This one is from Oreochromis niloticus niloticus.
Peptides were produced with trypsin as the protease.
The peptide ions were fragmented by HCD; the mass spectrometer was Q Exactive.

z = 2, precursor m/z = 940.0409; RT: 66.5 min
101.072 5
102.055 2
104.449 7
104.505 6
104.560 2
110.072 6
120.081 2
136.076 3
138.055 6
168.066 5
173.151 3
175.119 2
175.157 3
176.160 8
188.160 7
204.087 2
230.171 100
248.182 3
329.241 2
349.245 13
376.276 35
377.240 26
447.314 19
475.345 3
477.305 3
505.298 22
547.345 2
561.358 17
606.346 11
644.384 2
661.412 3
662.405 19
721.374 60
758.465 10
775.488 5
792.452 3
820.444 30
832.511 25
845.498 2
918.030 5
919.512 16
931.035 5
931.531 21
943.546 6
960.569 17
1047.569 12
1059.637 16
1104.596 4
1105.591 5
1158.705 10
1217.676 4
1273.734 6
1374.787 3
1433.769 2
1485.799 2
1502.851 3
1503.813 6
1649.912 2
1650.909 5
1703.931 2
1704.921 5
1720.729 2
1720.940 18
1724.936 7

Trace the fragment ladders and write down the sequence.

With a charge of 2+, the precursor at m/z 940.0409 amounts to 1878.067 Da as a neutral molecule.

y series (read from the C-terminus; start 19.018, water plus a proton):
y1 376.276: +357.258 = K(+229.16)
y2 447.314: +71.038 = A
y3 561.358: +114.044 = N
y4 662.405: +101.047 = T
y5 775.488: +113.083 = L/I
y6 832.511: +57.023 = G
y7 960.569: +128.058 = Q
y8 1059.637: +99.068 = V
y9 1158.705: +99.068 = V
y10 1273.734: +115.029 = D
y11 1374.787: +101.053 = T
y12 1502.851: +128.064 = Q
Delta mass, final y ion to intact peptide (MH+): 376.22 = F with the terminal +229.16

b series from the N-terminal end, starting value H+ (1.007):
b1 377.240: +376.233 = F with the terminal +229.16
b2 505.298: +128.058 = Q
b3 606.346: +101.048 = T
b4 721.374: +115.028 = D
b5 820.444: +99.070 = V
b6 919.512: +99.068 = V
b7 1047.569: +128.057 = Q
b8 1104.596: +57.027 = G
b9 1217.676: +113.080 = L/I
b(n) 1503.813: +286.137 = an unread stretch
From the final b ion to the whole peptide (MH+ minus water): 357.25 = K(+229.16)

Matched peptide: [TMT6plex]-FQTDVVQGLTNAK[TMT6plex]. Calculated mass: 1878.062 Da. The steps do not tell L from I, so the letters chosen there are not shown by the ladders.

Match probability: 99%
Peaks accounted for:
- intact tag, 230.17
- b4+, 721.37
- y1+, 376.28
- b5+, 820.44
- b1+, 377.24
- y6+, 832.51
- b2+, 505.30
- precursor-NH3++, 931.53
- y4+, 662.41
- y2+, 447.31
- y7+, 960.57
- y3+, 561.36
- y8+, 1059.64
- b6+, 919.51
- a1+, 349.25
- b7+, 1047.57
- b3+, 606.35
- y5-NH3+, 758.47
- y9+, 1158.71
- y10+, 1273.73
- y7-NH3+, 943.55
- b12+, 1503.81
- precursor-H2O++, 931.04
- y5+, 775.49
- b8+ isotope, 1105.59
- Imm-Q, 101.07
- b8+, 1104.60
- b9+, 1217.68
- a2+, 477.31
- y11+, 1374.79
- y12+, 1502.85
- a5+, 792.45
- Imm-F, 120.08
- b12-H2O+, 1485.80